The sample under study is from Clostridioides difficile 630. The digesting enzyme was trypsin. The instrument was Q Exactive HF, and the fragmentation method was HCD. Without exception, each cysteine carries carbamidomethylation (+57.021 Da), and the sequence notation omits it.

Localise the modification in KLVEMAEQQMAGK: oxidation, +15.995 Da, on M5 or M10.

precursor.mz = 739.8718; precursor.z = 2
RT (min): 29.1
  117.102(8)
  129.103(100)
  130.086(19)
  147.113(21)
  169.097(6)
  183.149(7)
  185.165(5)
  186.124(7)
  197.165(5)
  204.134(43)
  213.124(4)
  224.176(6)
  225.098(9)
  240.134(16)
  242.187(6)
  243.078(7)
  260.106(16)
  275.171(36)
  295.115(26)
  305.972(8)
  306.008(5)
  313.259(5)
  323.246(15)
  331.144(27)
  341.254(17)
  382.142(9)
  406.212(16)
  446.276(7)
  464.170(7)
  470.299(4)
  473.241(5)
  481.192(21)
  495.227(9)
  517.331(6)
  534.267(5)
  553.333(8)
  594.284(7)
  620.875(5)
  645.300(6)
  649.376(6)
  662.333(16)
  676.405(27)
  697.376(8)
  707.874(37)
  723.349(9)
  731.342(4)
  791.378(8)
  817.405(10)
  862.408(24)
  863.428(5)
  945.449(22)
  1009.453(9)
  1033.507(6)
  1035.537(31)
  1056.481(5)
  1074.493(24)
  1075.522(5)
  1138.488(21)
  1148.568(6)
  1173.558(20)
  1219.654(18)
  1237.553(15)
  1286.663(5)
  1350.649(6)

Assigned site M5: KLVEM[+15.9949]AEQQMAGK. Localization to M5 is in line with y4 at 406.212, y6 at 662.333 and y8 at 862.408; localization to M10 is not.

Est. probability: 0.99
Fragment matches: y1-18 129.103, y1-17 130.086, y1 147.113, y2-18 186.124, y2 204.134, b2-18 224.176, b2 242.187, int. MAG 260.106, y3 275.171, a3 313.259, b3-18 323.246, int. QMA 331.144, b3 341.254, y4 406.212, b4 470.299, b8^2+ 473.241, y5 534.267, b5-64 553.333, b10-17^2+ 594.284, y6-17 645.300, y6 662.333, prec-64^2+ 707.874, y7 791.378, b7 817.405, y8 862.408, y9-64 945.449, y9 1009.453, y10-64 1074.493, y10 1138.488, y11-64 1173.558, y11 1237.553, y12 1350.649